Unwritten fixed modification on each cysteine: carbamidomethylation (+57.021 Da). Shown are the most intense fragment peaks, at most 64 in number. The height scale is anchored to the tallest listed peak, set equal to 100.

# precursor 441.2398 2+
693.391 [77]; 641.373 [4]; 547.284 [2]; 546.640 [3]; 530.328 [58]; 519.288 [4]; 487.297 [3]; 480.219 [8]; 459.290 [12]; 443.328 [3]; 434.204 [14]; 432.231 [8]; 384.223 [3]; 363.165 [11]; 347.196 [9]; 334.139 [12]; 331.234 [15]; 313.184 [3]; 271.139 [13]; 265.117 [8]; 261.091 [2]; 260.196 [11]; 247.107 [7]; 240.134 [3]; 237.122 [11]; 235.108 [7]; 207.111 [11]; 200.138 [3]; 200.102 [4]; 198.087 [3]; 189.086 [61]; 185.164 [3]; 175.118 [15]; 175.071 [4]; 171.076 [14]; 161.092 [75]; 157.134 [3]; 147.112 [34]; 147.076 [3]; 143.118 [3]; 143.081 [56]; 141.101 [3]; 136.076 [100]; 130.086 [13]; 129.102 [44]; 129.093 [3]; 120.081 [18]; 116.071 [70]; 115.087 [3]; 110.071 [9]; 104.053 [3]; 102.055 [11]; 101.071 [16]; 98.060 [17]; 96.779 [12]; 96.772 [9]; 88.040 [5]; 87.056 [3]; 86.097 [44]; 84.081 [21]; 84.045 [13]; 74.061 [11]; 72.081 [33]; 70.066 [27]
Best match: STYAQALK
Estimated probability: 99%
Chemical formula: C39H64N10O13
Calculated monoisotopic mass: 880.4654 Da
Mass error: -0.4 ppm
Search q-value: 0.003
Cleavage: one end was not made by the enzyme
Labelled peaks:
imm. T 74.06
imm. Q-NH3 84.05
imm. K-NH3 84.08
imm. L/I 86.10
imm. Q 101.07
y1-H2O 129.10
y1-NH3 130.09
imm. Y 136.08
y1 147.11
a2 161.09
b2-H2O 171.08
b2 189.09
int AQ 200.10
int YA-CO 207.11
int YA 235.11
int TY-CO 237.12
int TY-H2O 247.11
y2 260.20
int TY 265.12
int AQA 271.14
int QAL 313.18
y3 331.23
b3-H2O 334.14
y6++ 347.20
int YAQ 363.17
int AQAL 384.22
parent-H2O++ 432.23
int YAQA 434.20
y4 459.29
y5 530.33
y6 693.39

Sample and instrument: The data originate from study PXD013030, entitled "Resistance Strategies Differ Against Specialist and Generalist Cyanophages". Recorded for this sample: organism: Synechococcus; treatment: cyanophage infection. The protease here was trypsin. MS2 spectra: HCD, acquired on Q Exactive.